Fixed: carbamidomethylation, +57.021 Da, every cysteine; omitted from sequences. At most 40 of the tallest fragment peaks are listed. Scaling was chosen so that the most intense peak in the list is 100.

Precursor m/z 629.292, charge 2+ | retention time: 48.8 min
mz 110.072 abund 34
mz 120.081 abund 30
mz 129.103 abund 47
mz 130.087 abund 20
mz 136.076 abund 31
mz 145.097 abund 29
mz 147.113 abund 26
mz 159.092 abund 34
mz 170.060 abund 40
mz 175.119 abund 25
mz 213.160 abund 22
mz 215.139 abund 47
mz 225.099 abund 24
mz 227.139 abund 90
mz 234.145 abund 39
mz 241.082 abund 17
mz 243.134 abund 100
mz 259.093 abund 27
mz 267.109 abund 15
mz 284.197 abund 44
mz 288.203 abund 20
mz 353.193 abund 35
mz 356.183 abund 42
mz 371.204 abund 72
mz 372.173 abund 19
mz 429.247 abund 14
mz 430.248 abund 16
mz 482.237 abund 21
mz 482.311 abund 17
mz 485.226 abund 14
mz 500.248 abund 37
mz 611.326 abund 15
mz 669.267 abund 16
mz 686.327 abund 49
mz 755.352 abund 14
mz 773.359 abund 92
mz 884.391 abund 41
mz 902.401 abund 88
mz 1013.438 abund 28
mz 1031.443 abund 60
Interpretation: [Acetyl]-ALEESWEHSK
Estimated probability: 99%
Next best: -
PTMs: acetylation on the N-terminus | Molecular formula: C55H80N14O20 | Bonds covered: 8 of 9 | From protein: Eukaryotic peptide chain release factor GTP-binding subunit ERF3B (GSPT2, Q8IYD1) | Protein's organism: Homo sapiens
Explained peaks:
ion	m/z
imm H	110.072
y(1)-H2O	129.103
y(1)-NH3	130.087
y(1)	147.113
imm W	159.092
internal-LE-CO	215.139
internal-HS	225.099
b(2)	227.139
y(2)	234.145
internal-EE-H2O	241.082
internal-LE	243.134
internal-EE	259.093
internal-EH	267.109
y(3)-H2O	353.193
b(3)	356.183
y(3)	371.204
y(4)-H2O	482.237
b(4)	485.226
y(4)	500.248
y(5)	686.327
y(6)-H2O	755.352
y(6)	773.359
y(7)-H2O	884.391
y(7)	902.401
y(8)-H2O	1013.438
y(8)	1031.443

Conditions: organism=Homo sapiens. Precursor fragmentation: HCD.